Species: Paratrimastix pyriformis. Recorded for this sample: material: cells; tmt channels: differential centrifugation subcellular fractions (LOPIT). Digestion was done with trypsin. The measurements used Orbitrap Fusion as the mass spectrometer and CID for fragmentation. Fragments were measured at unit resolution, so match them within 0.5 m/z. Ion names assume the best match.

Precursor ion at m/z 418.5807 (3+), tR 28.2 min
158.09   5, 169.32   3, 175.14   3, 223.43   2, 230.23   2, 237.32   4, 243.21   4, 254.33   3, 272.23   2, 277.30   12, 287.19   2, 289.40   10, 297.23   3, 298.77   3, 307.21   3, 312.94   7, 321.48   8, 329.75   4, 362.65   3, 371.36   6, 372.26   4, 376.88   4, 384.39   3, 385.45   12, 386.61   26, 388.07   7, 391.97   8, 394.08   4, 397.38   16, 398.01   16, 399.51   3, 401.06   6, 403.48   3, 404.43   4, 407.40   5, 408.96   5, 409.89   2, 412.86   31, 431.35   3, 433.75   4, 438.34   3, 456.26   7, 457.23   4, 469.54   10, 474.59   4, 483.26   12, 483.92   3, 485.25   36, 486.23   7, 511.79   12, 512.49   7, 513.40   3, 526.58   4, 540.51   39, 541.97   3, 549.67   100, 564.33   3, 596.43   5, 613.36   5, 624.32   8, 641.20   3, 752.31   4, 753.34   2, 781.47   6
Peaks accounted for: 175.14: y1; 485.25: y5; 243.21: y5++; 613.36: y6; 307.21: y6++; 781.47: y8; 469.54: y9++; 321.48: b4++; 385.45: b5++; 433.75: b6++; 483.26: b7++; 511.79: b8++; 540.51: b9++; 158.09: y1-NH3; 456.26: b2-NH3; 412.86: parent-H2O+++; 486.23: y5 13C
Possible peptides:
* (+229.16)-SRPAQPVGGR: firm, 99%
Modifications: a TMT 6/10/11-plex tag on the N-terminus; Intensity explained: 37%; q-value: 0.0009; From protein: RRM domain-containing protein (PAPYR_166, A0ABQ8V1I8); Neutral mass: 1252.720 Da; Residues whose order the peaks leave open: P3-A4